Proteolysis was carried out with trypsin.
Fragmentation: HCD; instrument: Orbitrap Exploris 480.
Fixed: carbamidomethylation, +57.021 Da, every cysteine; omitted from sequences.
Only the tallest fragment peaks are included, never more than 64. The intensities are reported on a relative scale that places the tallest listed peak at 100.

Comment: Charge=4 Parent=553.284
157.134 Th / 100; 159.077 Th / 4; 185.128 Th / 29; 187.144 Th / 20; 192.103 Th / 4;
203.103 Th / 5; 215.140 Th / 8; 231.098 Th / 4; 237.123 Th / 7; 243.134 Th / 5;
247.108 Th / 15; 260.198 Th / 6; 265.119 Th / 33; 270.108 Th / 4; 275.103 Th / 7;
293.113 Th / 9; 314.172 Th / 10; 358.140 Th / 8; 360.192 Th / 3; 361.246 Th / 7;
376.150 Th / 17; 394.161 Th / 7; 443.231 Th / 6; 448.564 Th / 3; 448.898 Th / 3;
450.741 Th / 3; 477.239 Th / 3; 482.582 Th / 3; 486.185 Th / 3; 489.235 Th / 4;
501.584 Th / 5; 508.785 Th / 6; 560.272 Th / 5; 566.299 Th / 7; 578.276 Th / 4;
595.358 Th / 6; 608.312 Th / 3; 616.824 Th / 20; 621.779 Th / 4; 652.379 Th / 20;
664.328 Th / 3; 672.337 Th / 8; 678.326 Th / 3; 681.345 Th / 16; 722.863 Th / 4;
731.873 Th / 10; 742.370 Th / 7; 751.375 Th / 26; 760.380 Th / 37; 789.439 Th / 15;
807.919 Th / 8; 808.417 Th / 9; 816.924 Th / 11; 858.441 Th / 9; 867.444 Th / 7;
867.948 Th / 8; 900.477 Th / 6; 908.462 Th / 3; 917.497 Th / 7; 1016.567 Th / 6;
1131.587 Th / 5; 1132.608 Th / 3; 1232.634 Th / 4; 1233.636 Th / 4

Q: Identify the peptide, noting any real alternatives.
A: AIEYTLGTETDVQHGPHTIK, probability 99%

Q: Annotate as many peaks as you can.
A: a2 at 157.13; y14²⁺ at 760.38; internal YT at 265.12; b2 at 185.13; y14-H2O²⁺ at 751.38; internal TL-CO at 187.14; y6 at 652.38; y11²⁺ at 616.82; internal EYT-H2O at 376.15; y12²⁺ at 681.35; internal YT-H2O at 247.11; y7 at 789.44; y15²⁺ at 816.92; b3 at 314.17; y13²⁺ at 731.87; y16-H2O²⁺ at 858.44; y15-NH3²⁺ at 808.42; internal EY at 293.11; internal TL at 215.14; y16²⁺ isotope at 867.95; y15-H2O²⁺ at 807.92; y12-H2O²⁺ at 672.34; y3 at 361.25; y8 at 917.50; internal YT-CO at 237.12; internal EY-H2O at 275.10; internal EYT at 394.16; y16²⁺ at 867.44; y10²⁺ at 566.30; y2 at 260.20; y9 at 1016.57; y5 at 595.36; y8-NH3 at 900.48; y9²⁺ at 508.79; b5-H2O at 560.27; internal TE-CO at 203.10; y10 at 1131.59; internal IE at 243.13; internal TE at 231.10; b5 at 578.28; internal GT at 159.08; y11 isotope at 1233.64; y11 at 1232.63; y13-H2O²⁺ at 722.86; y11-NH3²⁺ at 608.31; y8-NH3²⁺ at 450.74; b4 at 477.24